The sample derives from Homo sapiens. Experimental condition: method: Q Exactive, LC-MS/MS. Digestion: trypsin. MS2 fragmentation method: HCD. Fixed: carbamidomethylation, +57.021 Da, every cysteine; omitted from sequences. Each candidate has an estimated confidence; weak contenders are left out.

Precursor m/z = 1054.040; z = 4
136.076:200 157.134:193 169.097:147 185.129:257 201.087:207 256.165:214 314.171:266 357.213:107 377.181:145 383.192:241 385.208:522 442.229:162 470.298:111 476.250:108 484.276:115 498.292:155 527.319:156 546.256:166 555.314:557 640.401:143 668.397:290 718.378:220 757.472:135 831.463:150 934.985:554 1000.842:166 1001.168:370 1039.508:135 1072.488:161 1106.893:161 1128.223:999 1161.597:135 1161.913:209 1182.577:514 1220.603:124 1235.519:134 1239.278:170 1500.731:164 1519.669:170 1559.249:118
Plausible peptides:
  AIAELGIYPAVDPLDSTSRIM[Oxidation]DPNIVGSEHYDVARGVQK (fairly high)
Modified residues: oxidation on M21; Chemical formula: C184H294N50O61S; Calculated monoisotopic mass: 4212.1161 Da; Matched intensity: 76%; Cleavages seen: 10 of 38; Protein's organism: Homo sapiens
Ion assignments:
  757.472 y7
  934.985 y17 2+
  1500.731 y27 2+
  1000.842 y27 3+
  1128.223 y31 3+
  1182.577 y32 3+ +Y
  1239.278 y34 3+ +GI
  185.129 b2 +AI
  256.165 b3 +A
  385.208 b4 +E
  498.292 b5 +L
  555.314 b6 +G
  668.397 b7 +I
  831.463 b8 +Y
  357.213 y3-NH3
  157.134 a2
  470.298 a5
  527.319 a6
  640.401 a7
  169.097 int. PA
  201.087 int. AE
  314.171 int. IAE
  383.192 int. PAVD
  136.076 imm(Y)
  1001.168 y27 3+ iso1